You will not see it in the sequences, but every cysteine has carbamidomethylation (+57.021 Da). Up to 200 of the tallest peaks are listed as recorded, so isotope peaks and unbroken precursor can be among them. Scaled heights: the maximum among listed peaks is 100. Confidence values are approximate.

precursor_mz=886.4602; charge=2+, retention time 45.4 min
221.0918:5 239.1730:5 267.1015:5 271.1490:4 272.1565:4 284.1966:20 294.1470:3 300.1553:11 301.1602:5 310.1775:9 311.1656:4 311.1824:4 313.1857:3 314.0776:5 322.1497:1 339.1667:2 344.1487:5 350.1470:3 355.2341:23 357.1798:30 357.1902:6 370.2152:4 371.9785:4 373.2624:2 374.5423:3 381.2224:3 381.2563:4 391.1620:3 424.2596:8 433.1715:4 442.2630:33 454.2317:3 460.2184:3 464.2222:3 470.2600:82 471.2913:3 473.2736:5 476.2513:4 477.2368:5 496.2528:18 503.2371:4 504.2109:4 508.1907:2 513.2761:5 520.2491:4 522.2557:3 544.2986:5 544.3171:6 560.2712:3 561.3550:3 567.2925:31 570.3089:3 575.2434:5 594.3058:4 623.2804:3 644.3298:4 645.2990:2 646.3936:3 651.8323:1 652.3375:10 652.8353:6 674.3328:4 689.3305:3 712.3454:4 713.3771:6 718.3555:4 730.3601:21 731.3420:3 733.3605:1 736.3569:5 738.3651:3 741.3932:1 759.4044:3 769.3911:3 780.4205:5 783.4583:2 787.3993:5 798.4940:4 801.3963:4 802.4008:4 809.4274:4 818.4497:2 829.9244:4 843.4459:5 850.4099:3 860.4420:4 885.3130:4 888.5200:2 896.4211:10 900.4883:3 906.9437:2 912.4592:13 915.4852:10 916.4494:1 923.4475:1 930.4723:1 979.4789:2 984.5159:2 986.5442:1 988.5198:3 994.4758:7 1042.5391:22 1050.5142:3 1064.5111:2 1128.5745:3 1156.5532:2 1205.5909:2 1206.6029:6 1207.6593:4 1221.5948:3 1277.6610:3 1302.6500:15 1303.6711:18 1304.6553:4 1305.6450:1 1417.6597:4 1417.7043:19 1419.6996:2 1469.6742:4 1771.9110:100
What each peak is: 284.1966 b3; 300.1553 int LAD; 301.1602 int LAD+i; 310.1775 y2; 311.1824 y2+i; 313.1857 int GAAL; 355.2341 b4; 433.1715 int DPYG; 442.2630 a5; 460.2184 int PYGAA; 470.2600 b5; 496.2528 y3; 567.2925 y4; 651.8323 y11^2; 730.3601 y5; 736.3569 y13-NH3^2; 759.4044 a8; 769.3911 b8-H2O; 787.3993 b8; 801.3963 y14^2; 829.9244 y15^2; 843.4459 y6; 1042.5391 b11; 1205.5909 y10; 1302.6500 y11; 1417.6597 y12; 1771.9110 prec
First choice: IGLADPYGAALYAWYK, secure, 99%
Mods: none | Elemental formula: C87H122N18O22 | Theoretical neutral mass: 1770.8981 Da | Backbone bonds with an ion: 12 of 15 | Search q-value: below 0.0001 | From protein: Cysteine synthase (CCNA_01493, A0A0H3C9I7) | Position in protein: 206-221 | Protein's organism: Caulobacter vibrioides | Observed mass: 1770.906 Da

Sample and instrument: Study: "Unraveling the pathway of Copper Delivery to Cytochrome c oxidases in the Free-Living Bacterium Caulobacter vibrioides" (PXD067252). The sample material stems from Caulobacter vibrioides NA1000. Recorded for this sample: strain: NA1000; material: whole cells. For digestion, trypsin was used. Measurements were performed with timsTOF Pro as the instrument.